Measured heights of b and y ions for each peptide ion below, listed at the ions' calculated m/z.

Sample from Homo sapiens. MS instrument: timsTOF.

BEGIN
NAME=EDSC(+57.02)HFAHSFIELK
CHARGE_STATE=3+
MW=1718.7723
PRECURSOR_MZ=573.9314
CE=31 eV
389.239  424 (y3)
492.685  999 (b8^2)
502.324  769 (y4)
629.198  619 (b5)
649.392  557 (y5)
694.843  707 (y11^2)
730.799  610 (b12^2)
736.424  884 (y6)
776.267  354 (b6)
795.872  645 (y13^2)
847.304  345 (b7)
873.483  407 (y7)
944.520  637 (y8)
1091.588  336 (y9)
1228.647  186 (y10)
END

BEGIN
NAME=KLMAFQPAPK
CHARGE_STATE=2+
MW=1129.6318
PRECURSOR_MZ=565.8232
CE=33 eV
242.186  488 (b2)
244.166  220 (y2)
412.255  684 (y4)
444.264  999 (b4)
540.314  307 (y5)
591.332  959 (b5)
687.382  472 (y6)
719.391  621 (b6)
758.420  425 (y7)
887.481  959 (b8)
889.460  645 (y8)
1002.544  472 (y9)
END

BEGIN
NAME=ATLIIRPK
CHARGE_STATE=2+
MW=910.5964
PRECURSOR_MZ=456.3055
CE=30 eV
244.166  210 (y2)
399.260  161 (b4)
400.267  329 (y3)
513.351  763 (y4)
626.435  999 (y5)
668.445  329 (b6)
739.519  950 (y6)
840.567  195 (y7)
END

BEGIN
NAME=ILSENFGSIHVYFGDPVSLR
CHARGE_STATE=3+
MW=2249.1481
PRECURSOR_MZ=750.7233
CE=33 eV
314.207  377 (b3)
571.356  543 (y5)
645.336  894 (y11^2)
743.405  482 (y7)
745.394  508 (y13^2)
773.904  508 (y14^2)
840.407  552 (b15^2)
888.933  999 (b16^2)
904.460  500 (y16^2)
961.499  272 (b9)
968.981  946 (y17^2)
1012.497  666 (y18^2)
1053.536  561 (y9)
1069.039  552 (y19^2)
END

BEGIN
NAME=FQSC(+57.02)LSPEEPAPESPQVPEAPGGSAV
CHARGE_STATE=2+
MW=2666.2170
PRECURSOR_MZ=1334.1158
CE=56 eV
363.166  639 (b3)
487.251  999 (y6)
523.197  379 (b4)
558.288  267 (y7)
636.281  161 (b5)
723.313  341 (b6)
784.384  943 (y9)
820.366  565 (b7)
883.452  56 (y10)
949.408  136 (b8)
1078.451  490 (b9)
1108.563  366 (y12)
1195.595  385 (y13)
1246.541  261 (b11)
1421.691  211 (y15)
END

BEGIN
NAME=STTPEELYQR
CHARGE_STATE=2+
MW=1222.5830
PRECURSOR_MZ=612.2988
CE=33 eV
303.178  535 (y2)
579.325  776 (y4)
708.367  473 (y5)
837.410  80 (y6)
934.463  999 (y7)
1035.510  749 (y8)
END

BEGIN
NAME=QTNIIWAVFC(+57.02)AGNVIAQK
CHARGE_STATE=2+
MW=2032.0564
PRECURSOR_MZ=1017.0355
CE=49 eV
344.156  999 (b3)
346.208  372 (y3)
457.241  353 (b4)
570.325  378 (b5)
672.404  177 (y6)
756.404  311 (b6)
800.462  329 (y8)
827.441  280 (b7)
960.493  329 (y9)
1073.578  311 (b9)
1107.562  420 (y10)
END

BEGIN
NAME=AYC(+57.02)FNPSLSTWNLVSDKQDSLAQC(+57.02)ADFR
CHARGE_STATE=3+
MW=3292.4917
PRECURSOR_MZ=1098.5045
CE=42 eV
395.138  259 (b3)
656.250  999 (b5)
719.841  722 (y12^2)
796.341  180 (y6)
1171.047  421 (y20^2)
1319.632  548 (y23^2)
1376.653  710 (y24^2)
END

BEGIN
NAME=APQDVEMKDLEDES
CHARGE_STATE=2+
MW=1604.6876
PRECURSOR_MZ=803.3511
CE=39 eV
350.119  508 (y3)
412.183  724 (b4)
479.162  64 (y4)
511.251  999 (b5)
592.246  53 (y5)
640.294  497 (b6)
771.334  380 (b7)
835.368  263 (y7)
899.429  292 (b8)
966.408  146 (y8)
1014.456  759 (b9)
1095.451  53 (y9)
1127.540  53 (b10)
1194.519  240 (y10)
1256.583  473 (b11)
1309.546  409 (y11)
1371.610  257 (b12)
END

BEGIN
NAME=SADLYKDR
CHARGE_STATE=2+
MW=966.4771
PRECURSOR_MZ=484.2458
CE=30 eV
274.103  535 (b3)
290.146  251 (y2)
387.187  266 (b4)
418.241  263 (y3)
581.304  999 (y4)
694.388  550 (y5)
793.373  157 (b7)
809.415  615 (y6)
880.452  360 (y7)
END

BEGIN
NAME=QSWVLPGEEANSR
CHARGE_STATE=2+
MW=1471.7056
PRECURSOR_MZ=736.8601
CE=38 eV
402.177  503 (b3)
501.246  481 (b4)
614.330  410 (b5)
705.316  460 (y6)
859.390  999 (y8)
972.474  431 (y9)
1071.543  410 (y10)
1257.622  72 (y11)
END

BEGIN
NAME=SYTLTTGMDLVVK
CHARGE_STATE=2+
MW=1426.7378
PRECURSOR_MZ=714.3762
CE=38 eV
246.181  360 (y2)
251.103  768 (b2)
345.250  319 (y3)
352.150  349 (b3)
458.334  520 (y4)
465.234  378 (b4)
566.282  248 (b5)
573.361  319 (y5)
704.401  384 (y6)
761.423  349 (y7)
862.470  431 (y8)
963.518  999 (y9)
1076.602  177 (y10)
1177.650  165 (y11)
END

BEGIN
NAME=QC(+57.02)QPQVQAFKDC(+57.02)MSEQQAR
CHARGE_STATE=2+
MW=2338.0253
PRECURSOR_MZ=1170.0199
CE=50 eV
289.096  679 (b2)
374.215  349 (y3)
417.155  475 (b3)
502.273  999 (y4)
514.208  630 (b4)
741.335  689 (b6)
869.393  776 (b7)
940.431  407 (b8)
END